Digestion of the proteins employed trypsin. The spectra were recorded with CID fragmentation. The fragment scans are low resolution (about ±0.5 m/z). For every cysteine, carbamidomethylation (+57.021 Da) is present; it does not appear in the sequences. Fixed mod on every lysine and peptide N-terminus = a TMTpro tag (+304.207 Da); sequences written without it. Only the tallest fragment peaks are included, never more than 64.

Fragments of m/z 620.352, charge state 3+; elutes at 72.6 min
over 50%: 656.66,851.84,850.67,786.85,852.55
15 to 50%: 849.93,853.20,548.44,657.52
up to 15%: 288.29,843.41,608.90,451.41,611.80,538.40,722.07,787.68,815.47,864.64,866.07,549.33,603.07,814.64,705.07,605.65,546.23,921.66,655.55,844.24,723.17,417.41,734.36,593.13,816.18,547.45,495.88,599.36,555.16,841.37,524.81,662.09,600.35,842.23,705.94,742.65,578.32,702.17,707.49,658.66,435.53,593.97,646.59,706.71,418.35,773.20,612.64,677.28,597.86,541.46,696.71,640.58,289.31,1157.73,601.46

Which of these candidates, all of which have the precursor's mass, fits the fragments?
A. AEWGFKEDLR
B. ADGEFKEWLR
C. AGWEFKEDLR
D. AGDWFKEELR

D. Counting the matched b and y ions gives 4 for A, 8 for B, 4 for C and 11 for D.

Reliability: 0.99
Annotated peaks: 288.29 is y2, 417.41 is y3, 546.23 is y4, 548.44 is b3, 549.33 is b3 M+1, 656.66 is y7(2+), 722.07 is b7(2+), 734.36 is b4, 786.85 is b8(2+), 843.41 is b9(2+)